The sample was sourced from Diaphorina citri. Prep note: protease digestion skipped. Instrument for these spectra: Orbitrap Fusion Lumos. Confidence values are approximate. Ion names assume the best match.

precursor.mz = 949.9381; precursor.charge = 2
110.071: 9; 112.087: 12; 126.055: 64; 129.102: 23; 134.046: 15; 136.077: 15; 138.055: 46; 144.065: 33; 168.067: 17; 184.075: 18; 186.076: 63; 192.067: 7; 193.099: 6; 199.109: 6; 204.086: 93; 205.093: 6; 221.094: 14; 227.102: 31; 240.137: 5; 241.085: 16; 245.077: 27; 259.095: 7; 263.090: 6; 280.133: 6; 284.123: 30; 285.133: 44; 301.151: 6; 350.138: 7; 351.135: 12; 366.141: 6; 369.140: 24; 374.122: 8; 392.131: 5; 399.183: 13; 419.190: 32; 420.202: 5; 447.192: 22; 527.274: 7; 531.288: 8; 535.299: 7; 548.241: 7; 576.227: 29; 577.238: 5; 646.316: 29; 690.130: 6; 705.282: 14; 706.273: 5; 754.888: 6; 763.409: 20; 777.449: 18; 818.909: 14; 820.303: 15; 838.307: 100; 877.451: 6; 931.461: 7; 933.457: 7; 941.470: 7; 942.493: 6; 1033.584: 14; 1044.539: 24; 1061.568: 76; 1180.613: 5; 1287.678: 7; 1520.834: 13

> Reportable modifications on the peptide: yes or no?
No reportable modification.

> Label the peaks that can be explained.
[(134.046, "y1+ +D"), (263.090, "y2+ +E"), (392.131, "y3+ +E"), (838.307, "y7+"), (285.133, "b2+ +FH"), (399.183, "b3+ +N"), (527.274, "b4+ +K"), (763.409, "b6+ +HV"), (877.451, "b7+ +N"), (1061.568, "b9+ +AL"), (531.288, "b9++"), (1287.678, "b11+ +PE"), (818.909, "b14++ +GYE"), (245.077, "y2-H2O+"), (374.122, "y3-H2O+"), (820.303, "y7-H2O+"), (646.316, "b5-H2O+"), (931.461, "b8-NH3+"), (1044.539, "b9-NH3+"), (1033.584, "a9+"), (350.138, "internal EGY"), (447.192, "internal PEGY"), (705.282, "internal PEGYEE"), (110.071, "imm(H)"), (136.077, "imm(Y)")]

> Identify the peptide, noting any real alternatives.
- FHNKHVNALPEGYEED	almost certain

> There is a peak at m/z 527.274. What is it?
The peak at m/z 527.274 is the ion b4+, which here means the first 4 residues (FHNK), charge 1+.

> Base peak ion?
Ion y7+ is the peak at m/z 838.307: the last 7 residues (PEGYEED), charge 1+.